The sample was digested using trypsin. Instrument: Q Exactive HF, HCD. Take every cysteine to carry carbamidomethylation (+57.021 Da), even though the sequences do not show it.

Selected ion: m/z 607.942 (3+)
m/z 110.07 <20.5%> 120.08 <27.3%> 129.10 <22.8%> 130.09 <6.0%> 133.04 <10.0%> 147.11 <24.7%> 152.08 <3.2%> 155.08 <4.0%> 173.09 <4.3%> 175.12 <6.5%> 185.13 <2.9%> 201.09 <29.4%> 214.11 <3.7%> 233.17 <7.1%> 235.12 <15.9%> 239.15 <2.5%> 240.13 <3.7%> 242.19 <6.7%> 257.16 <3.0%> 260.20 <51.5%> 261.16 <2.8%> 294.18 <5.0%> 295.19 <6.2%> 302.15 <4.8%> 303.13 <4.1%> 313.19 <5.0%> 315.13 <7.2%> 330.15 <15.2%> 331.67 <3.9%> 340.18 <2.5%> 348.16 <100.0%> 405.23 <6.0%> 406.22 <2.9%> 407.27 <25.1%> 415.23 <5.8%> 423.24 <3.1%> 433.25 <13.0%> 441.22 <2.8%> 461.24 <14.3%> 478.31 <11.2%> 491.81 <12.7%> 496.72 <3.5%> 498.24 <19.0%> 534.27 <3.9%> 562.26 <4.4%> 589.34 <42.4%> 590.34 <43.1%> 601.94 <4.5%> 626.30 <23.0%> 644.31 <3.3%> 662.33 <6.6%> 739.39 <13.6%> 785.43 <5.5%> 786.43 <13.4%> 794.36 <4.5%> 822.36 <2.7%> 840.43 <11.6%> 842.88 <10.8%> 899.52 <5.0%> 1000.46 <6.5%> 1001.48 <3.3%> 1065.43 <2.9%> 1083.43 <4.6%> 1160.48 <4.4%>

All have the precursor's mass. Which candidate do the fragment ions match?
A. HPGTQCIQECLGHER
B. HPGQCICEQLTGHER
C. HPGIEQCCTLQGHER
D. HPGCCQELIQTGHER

C, namely HPGIEQCCTLQGHER.

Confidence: 99%
Explained peaks:
* 175.12 = y(1)
* 441.22 = y(3)
* 498.24 = y(4)
* 626.30 = y(5)
* 739.39 = y(6)
* 840.43 = y(7)
* 1000.46 = y(8)
* 1160.48 = y(9)
* 794.36 = y(13)++
* 842.88 = y(14)++
* 562.26 = y(14)+++
* 235.12 = b(2)
* 405.23 = b(4)
* 534.27 = b(5)
* 662.33 = b(6)
* 331.67 = b(6)++
* 822.36 = b(7)
* 1083.43 = b(9)
* 644.31 = b(6)-H2O
* 1065.43 = b(9)-H2O
* 601.94 = precursor-H2O+++
* 110.07 = imm H
* 133.04 = imm C(cam)